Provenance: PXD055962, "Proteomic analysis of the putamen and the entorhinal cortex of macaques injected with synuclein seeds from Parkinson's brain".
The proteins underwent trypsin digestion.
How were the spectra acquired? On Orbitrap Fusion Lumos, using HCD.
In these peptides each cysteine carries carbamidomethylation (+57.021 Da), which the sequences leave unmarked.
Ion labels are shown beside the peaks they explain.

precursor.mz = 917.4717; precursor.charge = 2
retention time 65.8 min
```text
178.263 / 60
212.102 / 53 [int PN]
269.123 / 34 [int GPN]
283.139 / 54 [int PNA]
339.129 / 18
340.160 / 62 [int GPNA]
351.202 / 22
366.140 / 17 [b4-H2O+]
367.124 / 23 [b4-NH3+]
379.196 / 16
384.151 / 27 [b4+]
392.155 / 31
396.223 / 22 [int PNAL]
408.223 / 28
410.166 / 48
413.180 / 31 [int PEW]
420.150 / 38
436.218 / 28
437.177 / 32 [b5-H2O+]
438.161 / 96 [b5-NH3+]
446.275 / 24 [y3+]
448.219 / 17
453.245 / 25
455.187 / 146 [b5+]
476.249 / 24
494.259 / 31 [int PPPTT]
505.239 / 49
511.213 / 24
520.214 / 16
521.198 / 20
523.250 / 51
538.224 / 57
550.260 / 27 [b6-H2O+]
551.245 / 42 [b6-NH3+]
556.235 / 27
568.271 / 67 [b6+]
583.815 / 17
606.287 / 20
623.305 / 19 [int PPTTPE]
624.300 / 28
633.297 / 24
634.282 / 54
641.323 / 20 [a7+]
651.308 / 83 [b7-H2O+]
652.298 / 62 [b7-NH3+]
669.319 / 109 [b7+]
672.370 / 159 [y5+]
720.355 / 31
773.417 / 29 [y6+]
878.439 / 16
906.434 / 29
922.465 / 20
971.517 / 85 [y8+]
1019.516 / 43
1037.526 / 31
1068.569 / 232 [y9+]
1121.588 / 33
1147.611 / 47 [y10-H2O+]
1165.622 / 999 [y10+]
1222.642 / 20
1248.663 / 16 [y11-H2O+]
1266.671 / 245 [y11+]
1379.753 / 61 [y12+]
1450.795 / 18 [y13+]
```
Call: DGPNALTPPPTTPEWIK
Probability correct: 0.99
Mods: none
Elemental formula: C84H128N20O26
Cleavages seen: 9 of 16
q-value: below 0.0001
Residues the ladder does not order: D1-N4, P10-T11, P13-E14, W15-K17